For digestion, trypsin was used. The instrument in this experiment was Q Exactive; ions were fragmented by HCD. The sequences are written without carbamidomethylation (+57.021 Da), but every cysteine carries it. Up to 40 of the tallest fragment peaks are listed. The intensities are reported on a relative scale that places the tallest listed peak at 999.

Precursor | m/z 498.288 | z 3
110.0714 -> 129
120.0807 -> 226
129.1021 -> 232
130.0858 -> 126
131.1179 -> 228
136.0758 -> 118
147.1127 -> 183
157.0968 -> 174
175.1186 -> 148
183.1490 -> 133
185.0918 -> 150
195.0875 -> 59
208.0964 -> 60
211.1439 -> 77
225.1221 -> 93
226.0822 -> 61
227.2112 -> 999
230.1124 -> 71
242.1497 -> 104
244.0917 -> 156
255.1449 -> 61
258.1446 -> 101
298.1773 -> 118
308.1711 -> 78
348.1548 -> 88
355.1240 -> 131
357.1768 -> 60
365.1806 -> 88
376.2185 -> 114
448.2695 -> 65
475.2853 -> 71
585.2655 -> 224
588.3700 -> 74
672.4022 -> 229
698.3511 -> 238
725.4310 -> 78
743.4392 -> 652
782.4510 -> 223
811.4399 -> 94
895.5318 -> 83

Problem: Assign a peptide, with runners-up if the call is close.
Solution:
1. LQENLIGHLVTQK 99%

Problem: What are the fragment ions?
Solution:
imm H	110.07
y1-H2O	129.10
y1-NH3	130.09
y1	147.11
b2-NH3	225.12
b2	242.15
y2-NH3	258.14
IGH internal	308.17
ENL internal	357.18
y3	376.22
y8++	448.27
y4	475.29
y5	588.37
y6	725.43
y7	782.45
y8	895.53

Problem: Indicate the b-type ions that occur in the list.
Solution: b2.